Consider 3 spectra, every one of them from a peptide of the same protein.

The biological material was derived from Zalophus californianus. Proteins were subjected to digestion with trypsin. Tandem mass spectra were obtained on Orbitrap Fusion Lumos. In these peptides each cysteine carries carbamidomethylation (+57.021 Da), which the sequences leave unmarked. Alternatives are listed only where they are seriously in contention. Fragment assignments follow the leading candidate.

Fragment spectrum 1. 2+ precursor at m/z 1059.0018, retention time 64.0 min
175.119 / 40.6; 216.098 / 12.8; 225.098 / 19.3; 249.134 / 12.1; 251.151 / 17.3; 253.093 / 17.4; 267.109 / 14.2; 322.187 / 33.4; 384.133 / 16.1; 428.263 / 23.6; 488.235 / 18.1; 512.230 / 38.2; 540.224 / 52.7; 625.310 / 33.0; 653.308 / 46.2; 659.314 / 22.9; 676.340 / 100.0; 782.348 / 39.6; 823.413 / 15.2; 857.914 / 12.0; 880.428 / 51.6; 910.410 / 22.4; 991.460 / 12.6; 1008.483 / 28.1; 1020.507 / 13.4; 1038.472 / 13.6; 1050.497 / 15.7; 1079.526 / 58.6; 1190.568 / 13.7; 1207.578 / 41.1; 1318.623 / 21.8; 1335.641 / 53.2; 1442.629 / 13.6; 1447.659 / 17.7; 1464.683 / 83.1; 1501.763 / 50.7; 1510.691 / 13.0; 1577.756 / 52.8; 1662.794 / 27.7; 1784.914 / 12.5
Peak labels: 175.119 (y1), 225.098 (internal DH-CO), 251.151 (internal HL), 253.093 (internal DH), 322.187 (y2), 384.133 (internal MDH), 512.230 (a5), 540.224 (b5), 625.310 (a6), 653.308 (b6), 659.314 (y5-NH3), 676.340 (y5), 782.348 (b7), 823.413 (y6), 857.914 (y14++), 880.428 (y7), 910.410 (b8), 991.460 (y8-NH3), 1008.483 (y8), 1038.472 (b9), 1050.497 (precursor-NH3++), 1079.526 (y9), 1190.568 (y10-NH3), 1207.578 (y10), 1318.623 (y11-NH3), 1335.641 (y11), 1447.659 (y12-NH3), 1464.683 (y12), 1577.756 (y13)
Proposed peptides: {"GVMDHLEQQAQGFPQEFR": 0.99}

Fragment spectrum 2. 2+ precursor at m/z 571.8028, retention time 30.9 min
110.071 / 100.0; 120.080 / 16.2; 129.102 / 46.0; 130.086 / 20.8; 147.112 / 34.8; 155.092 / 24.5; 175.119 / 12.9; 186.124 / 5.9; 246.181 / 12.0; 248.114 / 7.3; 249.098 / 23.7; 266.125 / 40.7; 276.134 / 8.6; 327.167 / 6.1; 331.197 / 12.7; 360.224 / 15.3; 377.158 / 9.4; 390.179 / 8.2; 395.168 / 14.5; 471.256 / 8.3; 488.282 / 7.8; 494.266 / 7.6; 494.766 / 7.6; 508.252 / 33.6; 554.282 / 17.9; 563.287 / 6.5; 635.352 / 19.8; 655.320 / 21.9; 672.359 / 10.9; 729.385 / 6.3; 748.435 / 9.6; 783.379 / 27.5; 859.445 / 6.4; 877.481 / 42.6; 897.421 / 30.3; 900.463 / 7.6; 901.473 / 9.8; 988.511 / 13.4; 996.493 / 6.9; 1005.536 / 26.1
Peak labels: 110.071 (imm H), 120.080 (imm F), 129.102 (y1-H2O), 130.086 (y1-NH3), 147.112 (y1), 246.181 (y2), 248.114 (b2-H2O), 249.098 (b2-NH3), 266.125 (b2), 276.134 (internal FQ), 360.224 (y3), 377.158 (b3-H2O), 390.179 (internal FQN), 395.168 (b3), 471.256 (y4-NH3), 488.282 (y4), 494.266 (y8-H2O++), 494.766 (y8-H2O++ M+1), 508.252 (b4), 563.287 (precursor-NH3++), 635.352 (y5), 655.320 (b5), 748.435 (y6), 783.379 (b6), 877.481 (y7), 897.421 (b7), 988.511 (y8-NH3), 996.493 (b8), 1005.536 (y8)
Proposed peptides: {"HQEIFQNVK": 0.99}

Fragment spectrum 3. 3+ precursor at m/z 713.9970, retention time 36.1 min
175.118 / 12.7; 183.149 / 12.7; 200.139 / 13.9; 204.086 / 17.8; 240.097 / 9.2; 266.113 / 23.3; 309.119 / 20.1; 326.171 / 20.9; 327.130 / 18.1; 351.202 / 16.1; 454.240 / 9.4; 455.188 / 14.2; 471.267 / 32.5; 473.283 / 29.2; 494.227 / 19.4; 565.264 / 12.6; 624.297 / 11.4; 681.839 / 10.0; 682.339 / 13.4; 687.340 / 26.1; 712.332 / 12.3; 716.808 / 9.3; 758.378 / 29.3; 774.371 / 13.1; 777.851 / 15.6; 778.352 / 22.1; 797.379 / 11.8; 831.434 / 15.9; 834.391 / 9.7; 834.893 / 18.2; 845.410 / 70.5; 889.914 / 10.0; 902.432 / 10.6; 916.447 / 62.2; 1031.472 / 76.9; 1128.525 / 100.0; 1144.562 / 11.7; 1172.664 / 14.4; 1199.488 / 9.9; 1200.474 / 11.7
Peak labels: 175.118 (y1), 327.130 (b3-H2O), 455.188 (b4-H2O), 473.283 (y4), 712.332 (y13++), 774.371 (y7), 777.851 (y14++), 778.352 (y14++ M+1), 834.391 (y15++), 834.893 (y15++ M+1), 889.914 (y16-NH3++), 902.432 (y8), 1031.472 (y9), 1128.525 (y10)
Proposed peptides: {"ESQQLMASHPEQGEDIGQR": 0.99}

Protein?
Spectrin beta chain (SPTB, A0A6J2AYR9).